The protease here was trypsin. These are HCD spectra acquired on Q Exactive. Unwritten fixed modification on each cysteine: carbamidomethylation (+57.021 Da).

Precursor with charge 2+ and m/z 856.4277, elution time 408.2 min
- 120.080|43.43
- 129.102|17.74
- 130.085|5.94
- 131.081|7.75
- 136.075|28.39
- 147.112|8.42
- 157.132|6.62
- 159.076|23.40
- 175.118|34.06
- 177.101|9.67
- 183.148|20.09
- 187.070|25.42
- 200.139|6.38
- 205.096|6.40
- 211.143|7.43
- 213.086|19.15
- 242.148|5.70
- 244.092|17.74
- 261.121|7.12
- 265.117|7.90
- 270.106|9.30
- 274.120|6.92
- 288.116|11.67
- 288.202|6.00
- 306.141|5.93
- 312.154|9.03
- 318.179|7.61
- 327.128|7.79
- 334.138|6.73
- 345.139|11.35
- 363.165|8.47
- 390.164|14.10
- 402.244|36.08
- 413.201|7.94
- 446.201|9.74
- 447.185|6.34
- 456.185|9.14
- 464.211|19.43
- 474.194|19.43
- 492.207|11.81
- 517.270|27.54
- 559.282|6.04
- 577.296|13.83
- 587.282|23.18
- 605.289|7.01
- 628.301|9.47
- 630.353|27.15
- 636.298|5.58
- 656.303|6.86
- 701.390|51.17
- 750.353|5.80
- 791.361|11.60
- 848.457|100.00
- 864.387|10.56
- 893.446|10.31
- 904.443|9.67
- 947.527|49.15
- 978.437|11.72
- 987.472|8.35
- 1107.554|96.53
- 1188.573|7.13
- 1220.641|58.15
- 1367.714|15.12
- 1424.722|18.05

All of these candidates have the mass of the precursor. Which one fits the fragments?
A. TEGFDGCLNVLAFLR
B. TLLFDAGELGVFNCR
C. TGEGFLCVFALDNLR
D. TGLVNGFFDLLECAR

Answer: C
Count the b and y ions that match: 4 for A, 1 for B, 18 for C and 2 for D.

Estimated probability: 99%
Peak labels: 175.12 [y1]; 288.20 [y2]; 402.24 [y3]; 517.27 [y4]; 630.35 [y5]; 701.39 [y6]; 848.46 [y7]; 947.53 [y8]; 1107.55 [y9]; 1220.64 [y10]; 1367.71 [y11]; 1424.72 [y12]; 159.08 [b2]; 288.12 [b3]; 345.14 [b4]; 492.21 [b5]; 605.29 [b6]; 864.39 [b8]; 270.11 [b3-18]; 327.13 [b4-18]; 474.19 [b5-18]; 587.28 [b6-18]; 131.08 [a2]; 464.21 [a5]; 577.30 [a6]; 177.10 [int GF-28]; 187.07 [int GE]; 205.10 [int GF]; 244.09 [int GEG]; 274.12 [int LC]; 318.18 [int GFL]; 334.14 [int EGF]; 120.08 [imm(F)]